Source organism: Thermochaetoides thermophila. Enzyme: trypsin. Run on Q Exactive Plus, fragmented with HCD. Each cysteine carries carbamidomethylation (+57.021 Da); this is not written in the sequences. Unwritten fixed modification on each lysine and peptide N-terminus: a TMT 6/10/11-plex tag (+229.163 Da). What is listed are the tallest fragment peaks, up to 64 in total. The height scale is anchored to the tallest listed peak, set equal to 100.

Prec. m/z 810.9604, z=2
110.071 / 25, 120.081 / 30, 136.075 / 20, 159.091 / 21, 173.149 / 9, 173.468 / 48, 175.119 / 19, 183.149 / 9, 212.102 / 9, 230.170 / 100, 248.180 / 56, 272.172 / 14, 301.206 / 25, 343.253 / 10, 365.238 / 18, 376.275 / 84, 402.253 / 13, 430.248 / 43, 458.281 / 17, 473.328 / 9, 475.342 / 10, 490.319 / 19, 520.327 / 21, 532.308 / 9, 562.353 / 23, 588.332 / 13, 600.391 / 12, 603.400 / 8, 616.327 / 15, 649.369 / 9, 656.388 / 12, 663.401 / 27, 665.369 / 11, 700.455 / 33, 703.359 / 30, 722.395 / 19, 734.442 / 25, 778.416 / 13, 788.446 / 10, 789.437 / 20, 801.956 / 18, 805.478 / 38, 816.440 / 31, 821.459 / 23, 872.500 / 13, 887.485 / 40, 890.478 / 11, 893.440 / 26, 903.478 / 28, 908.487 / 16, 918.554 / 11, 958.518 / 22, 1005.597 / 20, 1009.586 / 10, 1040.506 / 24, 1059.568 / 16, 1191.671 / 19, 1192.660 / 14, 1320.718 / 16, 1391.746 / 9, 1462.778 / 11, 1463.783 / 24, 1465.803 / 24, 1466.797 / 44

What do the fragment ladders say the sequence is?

The neutral mass calculated from the precursor m/z 810.9604 and charge 2+ is 1619.906 Da.

y ions, from the C-terminus, starting at water plus a proton (19.018):
y1 376.275: +357.257 = K(+229.16)
y2 562.353: +186.078 = W
y3 663.401: +101.048 = T
y4 734.442: +71.041 = A
y5 805.478: +71.036 = A
y6 918.554: +113.076 = L/I
y7 1005.597: +87.043 = S
y8 1191.671: +186.074 = W
y9 1320.718: +129.047 = E
The whole peptide (MH+) lies 300.20 above the last y ion, matching A with the terminal +229.16

The b series is read from the N-terminus and starts from a proton (1.007):
b1 301.206: +300.199 = A with the terminal +229.16
b2 430.248: +129.042 = E
b3 616.327: +186.079 = W
b4 703.359: +87.032 = S
b5 816.440: +113.081 = L/I
b6 887.485: +71.045 = A
b7 958.518: +71.033 = A
b8 1059.568: +101.050 = T
MH+ less water exceeds the last b ion by 543.33, corresponding to a gap (could be K(+229.16) + W, in either order)

The matched peptide is AEWSIAATWK, calculated mass 1619.908 Da. Caveat: nothing in these steps tells L from I.

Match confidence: 0.99
Peak assignments:
230.170 → whole tag
376.275 → y1
430.248 → b2
887.485 → b6
805.478 → y5
816.440 → b5
703.359 → b4
663.401 → y3
301.206 → b1
734.442 → y4
562.353 → y2
958.518 → b7
159.091 → immonium W
1005.597 → y7
1191.671 → y8
801.956 → parent-H2O 2+
1320.718 → y9
1059.568 → b8
616.327 → b3
402.253 → a2
588.332 → a3
918.554 → y6
788.446 → y5-NH3